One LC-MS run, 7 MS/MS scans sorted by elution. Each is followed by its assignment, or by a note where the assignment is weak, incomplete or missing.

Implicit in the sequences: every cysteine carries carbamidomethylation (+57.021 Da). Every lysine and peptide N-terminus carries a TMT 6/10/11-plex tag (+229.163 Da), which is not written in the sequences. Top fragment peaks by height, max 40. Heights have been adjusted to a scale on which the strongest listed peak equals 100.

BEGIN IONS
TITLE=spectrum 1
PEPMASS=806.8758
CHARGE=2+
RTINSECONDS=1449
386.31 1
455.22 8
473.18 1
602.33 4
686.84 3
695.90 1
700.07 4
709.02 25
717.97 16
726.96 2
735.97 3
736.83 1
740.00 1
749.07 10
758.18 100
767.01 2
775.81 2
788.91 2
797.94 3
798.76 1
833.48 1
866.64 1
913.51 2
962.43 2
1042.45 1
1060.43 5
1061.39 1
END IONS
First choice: RS[Phospho]PPPS[Phospho]PTTQR (80%); else RS[Phospho]PPPSPT[Phospho]TQR (5%)
The site of the modification is ambiguous.
Organism: Mus musculus
Fragment assignments (first sequence): 602.33 y5, 1060.43 y9, 962.43 y9-H3PO4, 455.22 b2-H3PO4, 913.51 b6-H3PO4, 758.18 p-H3PO4++, 797.94 p-H2O++, 1061.39 y9 13C

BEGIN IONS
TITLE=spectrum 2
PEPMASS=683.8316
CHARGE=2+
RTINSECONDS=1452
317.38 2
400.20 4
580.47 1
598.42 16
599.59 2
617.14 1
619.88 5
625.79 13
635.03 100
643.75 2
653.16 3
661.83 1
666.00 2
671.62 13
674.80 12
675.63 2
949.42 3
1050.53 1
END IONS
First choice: SPTSS[Phospho]PTPQR (70%); else SPTS[Phospho]SPTPQR (10%); else SPT[Phospho]SSPTPQR (5%)
The site of the modification is ambiguous.
Organism: Mus musculus
Fragment assignments (first sequence): 400.20 y3, 598.42 y5, 671.62 b5-H3PO4, 949.42 b7-H2O, 635.03 p-H3PO4++, 674.80 p-H2O++, 599.59 y5 13C

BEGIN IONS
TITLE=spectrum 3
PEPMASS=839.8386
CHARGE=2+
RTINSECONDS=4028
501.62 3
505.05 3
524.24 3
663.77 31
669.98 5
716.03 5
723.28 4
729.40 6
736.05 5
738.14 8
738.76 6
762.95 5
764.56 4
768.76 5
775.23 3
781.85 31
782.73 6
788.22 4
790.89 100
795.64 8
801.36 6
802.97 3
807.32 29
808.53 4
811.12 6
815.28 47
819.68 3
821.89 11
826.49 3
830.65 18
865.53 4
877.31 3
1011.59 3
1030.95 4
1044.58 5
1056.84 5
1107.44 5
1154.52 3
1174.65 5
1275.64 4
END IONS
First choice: AAEATEDQETS[Phospho]MS (90%); else AAEATEDQET[Phospho]SMS (5%)
The site of the modification is ambiguous.
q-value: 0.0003 | Organism: Mus musculus
Fragment assignments (first sequence): 505.05 y4, 877.31 y7, 1107.44 y9, 1174.65 b9, 1275.64 b10, 790.89 p-H3PO4++, 830.65 p-H2O++

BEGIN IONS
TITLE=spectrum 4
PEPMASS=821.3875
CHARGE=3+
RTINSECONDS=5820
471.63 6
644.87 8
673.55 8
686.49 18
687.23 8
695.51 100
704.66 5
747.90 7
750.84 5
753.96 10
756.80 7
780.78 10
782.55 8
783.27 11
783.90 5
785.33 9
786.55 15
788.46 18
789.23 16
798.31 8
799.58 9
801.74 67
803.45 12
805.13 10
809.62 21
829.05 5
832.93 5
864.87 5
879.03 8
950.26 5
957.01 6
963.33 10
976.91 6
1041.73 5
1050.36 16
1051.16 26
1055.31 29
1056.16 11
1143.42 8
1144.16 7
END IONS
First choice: KPASVS[Phospho]PTTPTS[Phospho]PTEGEAS (35%); else KPASVSPTT[Phospho]PTS[Phospho]PTEGEAS (10%); else KPASVS[Phospho]PTT[Phospho]PTSPTEGEAS (5%); else KPAS[Phospho]VSPTTPTS[Phospho]PTEGEAS (5%)
The site of the modification is ambiguous.
Fragment assignments (first sequence): 1055.31 y10, 803.45 b11++, 1050.36 b15++, 1143.42 b17++, 695.51 b9-H2O++, 1056.16 y10 13C

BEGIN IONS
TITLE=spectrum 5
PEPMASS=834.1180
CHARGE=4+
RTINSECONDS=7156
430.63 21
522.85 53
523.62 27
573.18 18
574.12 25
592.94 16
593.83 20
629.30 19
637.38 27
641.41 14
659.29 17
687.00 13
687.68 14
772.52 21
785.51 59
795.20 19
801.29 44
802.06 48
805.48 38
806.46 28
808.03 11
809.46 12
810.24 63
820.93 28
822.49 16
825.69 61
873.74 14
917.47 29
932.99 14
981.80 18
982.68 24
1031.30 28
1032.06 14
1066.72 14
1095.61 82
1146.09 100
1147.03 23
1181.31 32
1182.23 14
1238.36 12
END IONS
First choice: AEGATLSNATGAVESTSQAGDRGS[Phospho]VSS[Phospho]YDR (15%); else AEGATLSNATGAVESTSQAGDRGS[Phospho]VS[Phospho]SYDR (10%); else AEGATLSNATGAVESTSQAGDRGSVS[Phospho]S[Phospho]YDR (10%); else AEGATLSNATGAVESTSQAGDRGS[Phospho]VSSY[Phospho]DR (5%)
The site of the modification is ambiguous.
Fragment assignments (first sequence): 873.74 y15++, 981.80 y17++, 1031.30 y18++, 1066.72 y19++, 1238.36 y23++, 772.52 b6, 795.20 b15++, 430.63 b2 or b7++, 1181.31 y22++ or b23++

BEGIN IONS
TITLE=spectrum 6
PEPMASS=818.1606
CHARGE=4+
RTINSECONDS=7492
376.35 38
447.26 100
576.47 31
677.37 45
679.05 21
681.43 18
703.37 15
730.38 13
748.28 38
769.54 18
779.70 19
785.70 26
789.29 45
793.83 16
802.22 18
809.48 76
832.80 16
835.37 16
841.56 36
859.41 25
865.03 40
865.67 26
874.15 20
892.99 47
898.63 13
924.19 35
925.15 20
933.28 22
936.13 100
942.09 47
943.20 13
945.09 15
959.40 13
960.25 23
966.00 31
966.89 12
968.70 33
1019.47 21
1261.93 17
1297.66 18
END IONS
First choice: TVPAT[Phospho]PPRTGS[Phospho]PLTVATGNDQAATEAK (50%); else T[Phospho]VPATPPRTGS[Phospho]PLTVATGNDQAATEAK (20%)
The site of the modification is ambiguous.
Fragment assignments (first sequence): 376.35 y1, 447.26 y2, 576.47 y3, 677.37 y4, 748.28 y5, 703.37 y12++, 832.80 b13++, 933.28 b15++, 968.70 b16++, 1019.47 b17++, 1261.93 b22++, 730.38 y5-H2O, 681.43 b5-H3PO4, 679.05 b11-H3PO4++, 924.19 b15-H2O++, 959.40 b16-H2O++, 793.83 p-H3PO4++++

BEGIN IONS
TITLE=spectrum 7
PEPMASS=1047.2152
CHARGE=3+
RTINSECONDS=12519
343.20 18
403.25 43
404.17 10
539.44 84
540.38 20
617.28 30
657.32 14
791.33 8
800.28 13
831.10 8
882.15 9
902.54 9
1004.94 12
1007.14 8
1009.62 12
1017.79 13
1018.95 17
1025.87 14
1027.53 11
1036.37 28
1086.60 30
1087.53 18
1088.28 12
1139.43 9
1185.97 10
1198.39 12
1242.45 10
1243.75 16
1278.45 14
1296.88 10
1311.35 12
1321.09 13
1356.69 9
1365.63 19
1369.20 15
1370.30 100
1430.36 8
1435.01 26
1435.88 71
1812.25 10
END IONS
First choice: IPVPSS[Phospho]PVPIATIDLVQQQTEDVMPR (50%); else IPVPS[Phospho]SPVPIATIDLVQQQTEDVMPR (10%)
The site of the modification is ambiguous.
Fragment assignments (first sequence): 403.25 y3, 617.28 y5, 1027.53 y18++, 343.20 b1, 539.44 b3, 1086.60 b8, 1296.88 b10, 791.33 b13++, 1369.20 b23++, 1435.01 b24++, 1243.75 y22-H2O++, 800.28 b14-H3PO4++, 404.17 y3 13C, 540.38 b3 13C, 1087.53 b8 13C

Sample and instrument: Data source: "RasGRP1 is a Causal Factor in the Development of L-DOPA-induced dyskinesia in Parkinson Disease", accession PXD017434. The biological material was derived from Mus musculus. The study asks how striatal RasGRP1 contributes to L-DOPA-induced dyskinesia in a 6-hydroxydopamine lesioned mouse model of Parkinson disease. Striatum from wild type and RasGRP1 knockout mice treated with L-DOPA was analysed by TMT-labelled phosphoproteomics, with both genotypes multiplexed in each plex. Conditions of this sample: material: striatum; treatment: L-DOPA; extract: phosphopeptide enrichment (Fe-NTA). Enzyme used for proteolysis: trypsin. Setup: Orbitrap Fusion, CID. Fragment tolerance: 0.5 m/z.